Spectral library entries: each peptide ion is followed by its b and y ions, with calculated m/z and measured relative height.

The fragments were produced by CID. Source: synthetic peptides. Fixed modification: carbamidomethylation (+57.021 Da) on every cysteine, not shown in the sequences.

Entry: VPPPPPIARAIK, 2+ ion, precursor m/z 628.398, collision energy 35
197.1284 52 b2
260.1969 14 y2
294.1812 18 b3
331.2340 4 y3
336.2318 3 y6++
384.7581 6 y7++
391.2340 12 b4
433.2845 97 y8++
463.2845 5 b9++
481.8109 93 y9++
487.3351 3 y4
488.2867 11 b5
530.3373 999 y10++
555.3452 43 b11++
578.8637 578 y11++
585.3395 13 b6
671.4563 2 y6
698.4236 2 b7
768.5090 8 y7
769.4607 6 b8
865.5618 45 y8
925.5618 2 b9
962.6146 79 y9
996.5989 16 b10
1059.6674 377 y10
1109.6830 31 b11
1156.7201 2 y11

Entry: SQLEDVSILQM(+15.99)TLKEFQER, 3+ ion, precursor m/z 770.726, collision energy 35
216.0979 13 b2
290.1479 1 y4++
304.1616 12 y2
329.1819 68 b3
418.7167 16 y6++
432.2201 16 y3
458.2245 34 b4
475.2587 11 y7++
573.2515 39 b5
579.2885 33 y4
599.3002 49 y9++
663.3295 90 y10++
672.3199 89 b6
708.3311 50 y5
719.8716 225 y11++
759.3519 231 b7
776.4136 7 y12++
801.9240 4 b14++
819.9296 663 y13++
836.4261 11 y6
866.4453 34 b15++
869.4638 202 y14++
872.4360 26 b8
926.9773 532 y15++
949.5101 8 y7
985.5201 40 b9
991.4986 999 y16++
1004.0088 9 b17++
1050.5579 29 y8
1068.5302 13 b18++
1113.5786 19 b10
1325.6519 3 y10
1361.6617 2 b12
1438.7358 3 y11
1474.7457 3 b13

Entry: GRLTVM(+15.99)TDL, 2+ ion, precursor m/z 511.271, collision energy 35
214.1299 18 b2
247.1288 65 y2
264.1686 2 b5++
327.2139 22 b3
337.6863 29 b6++
348.1765 77 y3
388.2102 20 b7++
428.2616 59 b4
445.7237 999 b8++
495.2119 126 y4
527.3300 155 b5
594.2803 27 y5
674.3654 205 b6
695.3280 12 y6
775.4131 122 b7
808.4121 21 y7
890.4400 155 b8

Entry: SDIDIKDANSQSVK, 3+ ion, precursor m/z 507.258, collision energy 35
147.1128 7 y1
203.0663 89 b2
231.1396 1 y4++
246.1812 3 y2
274.6556 4 y5++
316.1503 42 b3
331.6770 35 y6++
333.2133 9 y3
336.6818 2 b6++
367.1956 37 y7++
394.1953 10 b7++
424.7090 8 y8++
429.7138 26 b8++
431.1772 40 b4
461.2718 225 y4
486.7353 23 b9++
488.7565 192 y9++
544.2613 21 b5
545.2986 135 y10++
548.3038 35 y5
594.2806 66 b11++
602.8120 396 y11++
637.7966 11 b12++
659.3541 999 y12++
662.3468 40 y6
672.3563 2 b6
687.3308 13 b13++
716.8676 31 y13++
733.3839 10 y7
787.3832 27 b7
848.4108 10 y8
858.4203 8 b8
972.4633 1 b9
976.5058 1 y9
1059.4952 1 b10
1204.6168 1 y11

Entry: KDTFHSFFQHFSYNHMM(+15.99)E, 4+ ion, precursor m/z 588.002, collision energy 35
173.0921 6 b3++
210.4396 7 b5+++
239.4503 12 b6+++
244.1292 54 b2
282.1013 11 y4++
288.4731 10 b7+++
295.0958 266 y2
315.1557 215 b5++
337.4959 30 b8+++
339.1227 13 y5++
345.1768 52 b3
358.6718 187 b6++
380.1821 47 b9+++
425.8683 566 b10+++
426.1363 566 y3
432.2060 72 b7++
447.1780 67 y10+++
464.1704 109 y7++
474.8912 549 b11+++
492.2453 323 b4
503.9019 227 b12+++
505.7402 266 b8++
537.7046 342 y8++
545.2236 190 y12+++
563.1953 472 y4
574.2343 254 y13+++
596.2706 60 b14+++
606.2341 150 y9++
629.3042 676 b5
638.2989 885 b10++
641.9569 369 b15+++
668.9434 69 y15+++
670.2634 129 y10++
677.2382 194 y5
685.6371 180 b16+++
702.6259 201 y16+++
711.8331 88 b11++
716.3362 86 b6
740.9683 999 y17+++
743.7975 517 y11++
755.3491 55 b12++
817.3318 684 y12++
836.8808 23 b13++
840.3015 253 y6
860.8478 762 y13++
863.4046 120 b7
893.9023 273 b14++
927.3335 749 y7
929.3773 209 y14++
962.4317 103 b15++
1002.9114 10 y15++
1010.4730 71 b8
1053.4353 2 y16++
1074.4020 163 y8
1101.4696 1 b17++
1138.5316 19 b9
1211.4608 16 y9
1275.5906 2 b10
1339.5194 1 y10

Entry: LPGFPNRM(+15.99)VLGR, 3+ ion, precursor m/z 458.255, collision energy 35
173.1159 1 y3++
175.1190 3 y1
211.1441 81 b2
232.1404 4 y2
268.1656 13 b3
296.1678 1 y5++
345.2245 19 y3
374.2184 7 y6++
391.7190 14 b7++
415.2340 132 b4
431.2398 30 y7++
444.2929 25 y4
479.7662 735 y8++
512.2867 4 b5
514.7709 12 b9++
553.3004 105 y9++
571.3130 12 b10++
581.8111 999 y10++
591.3283 10 y5
599.8237 11 b11++
626.3297 1 b6
630.3375 623 y11++
747.4294 1 y6
782.4308 1 b7
929.4662 1 b8
1028.5345 1 b9

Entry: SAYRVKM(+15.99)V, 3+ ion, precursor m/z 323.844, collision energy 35
118.0863 10 y1
159.0764 151 b2
197.1120 1 y3++
239.6241 8 b4++
246.6461 32 y4++
265.1216 11 y2
289.1583 5 b5++
324.6967 1 y5++
353.2057 5 b6++
393.2166 12 y3
406.2284 999 y6++
426.7234 42 b7++
441.7469 176 y7++
478.2408 2 b4
492.2850 4 y4
577.3093 1 b5
648.3862 1 y5
705.4042 1 b6
811.4495 1 y6

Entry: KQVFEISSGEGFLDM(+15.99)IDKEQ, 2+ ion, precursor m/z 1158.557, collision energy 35
356.2292 43 b3
404.2140 107 y3
503.2976 65 b4
519.2409 112 y4
553.2798 27 b10++
606.2843 7 y10++
632.3250 155 y5
632.3402 155 b5
655.3248 14 b12++
699.3163 52 y12++
745.4243 436 b6
769.3803 80 b14++
779.3604 316 y6
786.3483 32 y14++
832.4564 162 b7
894.3873 171 y7
899.4400 167 b16++
907.4117 78 y16++
919.4883 267 b8
976.5098 97 b9
980.9459 41 y17++
1007.4714 151 y8
1021.0010 116 b18++
1030.4801 137 y18++
1085.5222 999 b19++
1094.5094 310 y19++
1105.5524 437 b10

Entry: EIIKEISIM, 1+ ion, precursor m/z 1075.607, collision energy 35
463.2585 5 y4
484.3130 52 b4
592.3011 6 y5
613.3555 111 b5
720.3961 128 y6
726.4396 255 b6
813.4716 220 b7
833.4801 62 y7
926.5557 999 b8
946.5641 30 y8

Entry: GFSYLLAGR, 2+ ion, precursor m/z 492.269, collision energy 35
175.1190 36 y1
205.0972 225 b2
232.1404 642 y2
265.1765 4 y5++
292.1292 163 b3
303.1775 955 y3
346.7081 20 y6++
390.2242 130 y7++
416.2616 999 y4
455.1925 123 b4
529.3456 634 y5
568.2766 549 b5
681.3607 694 b6
692.4090 311 y6
752.3978 638 b7
779.4410 779 y7
809.4192 58 b8

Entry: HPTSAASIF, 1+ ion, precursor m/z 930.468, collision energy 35
279.1703 10 y2
336.1666 29 b3
366.2024 14 y3
423.1987 15 b4
437.2395 21 y4
494.2358 61 b5
508.2766 16 y5
565.2729 127 b6
595.3086 36 y6
652.3049 191 b7
696.3563 282 y7
765.3890 999 b8
793.4091 429 y8

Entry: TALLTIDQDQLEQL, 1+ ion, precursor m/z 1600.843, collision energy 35
500.3079 12 b5
502.2871 10 y4
613.3920 41 b6
630.3457 27 y5
728.4189 49 b7
745.3727 30 y6
856.4775 88 b8
873.4312 112 y7
971.5044 237 b9
988.4582 298 y8
1099.5630 294 b10
1101.5422 111 y9
1202.5900 164 y10
1212.6471 734 b11
1315.6740 145 y11
1341.6897 703 b12
1428.7581 155 y12
1469.7482 999 b13
1499.7952 2 y13

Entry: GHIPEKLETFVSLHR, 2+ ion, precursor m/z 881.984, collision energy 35
308.1717 172 b3
312.1779 19 y2
388.2267 76 b7++
405.2245 8 b4
425.2619 62 y3
430.2429 11 y7++
503.2718 9 b9++
512.2939 69 y4
534.2671 16 b5
551.3062 13 y9++
611.3624 36 y5
615.3537 33 y10++
626.3402 11 b11++
662.3621 10 b6
726.3983 22 b13++
728.4014 273 y12++
758.4308 51 y6
775.4461 85 b7
784.9434 353 y13++
853.4728 100 y14++
859.4785 190 y7
904.4887 29 b8
988.5211 126 y8
1005.5364 16 b9
1101.6051 138 y9
1152.6047 16 b10
1229.7001 75 y10
1251.6732 43 b11
1338.7052 13 b12
1358.7427 37 y11
1451.7893 65 b13
1455.7954 999 y12
1568.8795 19 y13
1588.8481 50 b14

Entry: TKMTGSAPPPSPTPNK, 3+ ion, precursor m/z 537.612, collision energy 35
181.0988 1 b3++
230.1317 19 y4++
230.1499 19 b2
260.1334 1 b5++
261.1557 2 y2
278.6581 23 y5++
303.6494 3 b6++
322.1741 4 y6++
339.1680 29 b7++
358.2085 25 y3
361.1904 11 b3
370.7005 8 y7++
387.6944 177 b8++
419.2269 103 y8++
436.2207 132 b9++
459.2562 297 y4
462.2381 21 b4
467.7533 999 y9++
484.7471 32 b10++
503.2718 50 y10++
519.2595 48 b5
528.2631 140 b11++
556.3090 67 y5
575.2986 35 y12++
576.7896 6 b12++
606.2916 36 b6
625.8224 15 y13++
627.3134 19 b13++
643.3409 36 y6
675.8397 5 b14++
677.3287 609 b7
691.3427 47 y14++
732.8612 2 b15++
740.3937 181 y7
755.3901 4 y15++
774.3815 49 b8
837.4465 127 y8
871.4342 3 b9
934.4993 25 y9
1005.5364 1 y10
1055.5190 5 b11
1092.5684 1 y11